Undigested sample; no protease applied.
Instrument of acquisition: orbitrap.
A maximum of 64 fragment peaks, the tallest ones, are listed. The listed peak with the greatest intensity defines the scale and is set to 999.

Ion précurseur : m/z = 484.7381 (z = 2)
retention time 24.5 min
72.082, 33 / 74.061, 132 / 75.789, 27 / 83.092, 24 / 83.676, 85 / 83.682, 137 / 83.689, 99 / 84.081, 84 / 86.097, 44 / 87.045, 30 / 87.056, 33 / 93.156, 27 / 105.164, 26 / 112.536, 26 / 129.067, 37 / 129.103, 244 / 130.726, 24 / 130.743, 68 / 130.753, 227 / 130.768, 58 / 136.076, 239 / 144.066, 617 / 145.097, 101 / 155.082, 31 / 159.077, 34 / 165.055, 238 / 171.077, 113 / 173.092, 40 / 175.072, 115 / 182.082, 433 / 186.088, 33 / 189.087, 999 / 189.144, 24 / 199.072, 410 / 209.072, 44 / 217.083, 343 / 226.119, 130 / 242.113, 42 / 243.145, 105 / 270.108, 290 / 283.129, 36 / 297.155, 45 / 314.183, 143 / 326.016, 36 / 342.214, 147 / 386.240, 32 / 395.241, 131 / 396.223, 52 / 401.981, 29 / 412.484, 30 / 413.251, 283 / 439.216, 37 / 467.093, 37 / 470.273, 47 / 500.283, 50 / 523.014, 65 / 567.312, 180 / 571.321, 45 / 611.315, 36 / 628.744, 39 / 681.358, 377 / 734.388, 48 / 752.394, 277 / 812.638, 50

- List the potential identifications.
  DTANKVGTY (99%)

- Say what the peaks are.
  189.09 is a2 | 182.08 is y1 | 199.07 is b2-H2O | 681.36 is y6 | 217.08 is b2 | 270.11 is b3-H2O | 413.25 is internal-ANKV | 752.39 is y7 | 136.08 is Y immonium | 567.31 is y5 | 342.21 is internal-NKV | 314.18 is internal-ANK | 74.06 is T immonium | 243.15 is internal-NK | 145.10 is internal-TA-CO | 84.08 is K-NH3 immonium | 734.39 is y7-H2O | 173.09 is internal-TA | 439.22 is y4 | 611.32 is b6-H2O | 283.13 is y2 | 159.08 is internal-GT | 72.08 is V immonium | 87.06 is N immonium | 186.09 is internal-AN | 386.24 is internal-KVGT | 155.08 is internal-TA-H2O